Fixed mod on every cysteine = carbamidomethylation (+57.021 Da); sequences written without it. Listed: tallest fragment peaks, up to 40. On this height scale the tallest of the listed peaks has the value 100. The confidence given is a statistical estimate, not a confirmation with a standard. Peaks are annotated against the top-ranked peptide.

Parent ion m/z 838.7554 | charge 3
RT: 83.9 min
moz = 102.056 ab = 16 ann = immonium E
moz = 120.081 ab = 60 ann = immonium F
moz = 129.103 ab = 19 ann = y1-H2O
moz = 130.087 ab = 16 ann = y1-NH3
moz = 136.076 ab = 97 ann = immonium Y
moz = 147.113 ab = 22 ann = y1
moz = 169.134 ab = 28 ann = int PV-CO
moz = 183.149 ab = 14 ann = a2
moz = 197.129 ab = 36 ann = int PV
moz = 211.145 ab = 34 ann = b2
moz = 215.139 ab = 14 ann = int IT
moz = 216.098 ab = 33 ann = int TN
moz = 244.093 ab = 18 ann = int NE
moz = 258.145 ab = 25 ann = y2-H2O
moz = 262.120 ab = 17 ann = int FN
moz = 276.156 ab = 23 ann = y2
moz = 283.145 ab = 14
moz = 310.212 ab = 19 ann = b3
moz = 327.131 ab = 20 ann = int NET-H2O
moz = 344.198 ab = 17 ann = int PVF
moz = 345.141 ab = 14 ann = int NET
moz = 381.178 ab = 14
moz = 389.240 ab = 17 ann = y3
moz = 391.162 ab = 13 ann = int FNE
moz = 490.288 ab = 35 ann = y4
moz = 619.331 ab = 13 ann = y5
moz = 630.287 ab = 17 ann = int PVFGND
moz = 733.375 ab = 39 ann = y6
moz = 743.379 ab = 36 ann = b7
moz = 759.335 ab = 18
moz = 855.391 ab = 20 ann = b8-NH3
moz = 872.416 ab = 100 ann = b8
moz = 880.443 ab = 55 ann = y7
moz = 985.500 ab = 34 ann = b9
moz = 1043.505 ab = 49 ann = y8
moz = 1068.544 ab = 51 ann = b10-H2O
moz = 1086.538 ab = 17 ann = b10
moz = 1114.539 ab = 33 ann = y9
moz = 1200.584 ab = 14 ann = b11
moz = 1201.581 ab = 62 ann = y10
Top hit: LPVFGNDEITNLSAYFNETIEK
Probability: 99%
Alternatives: none
Mods: none
Formula: C114H172N26O38
Monoisotopic mass: 2513.2326 Da
Matched intensity: 96%
Cleavages seen: 17 of 21
Order not fixed by the main ion series: L1-P2, F4-D7

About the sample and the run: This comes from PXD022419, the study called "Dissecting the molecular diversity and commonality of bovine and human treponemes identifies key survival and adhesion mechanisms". The sample: material: cell pellet. For digestion, trypsin was used. Acquisition was done on Q Exactive.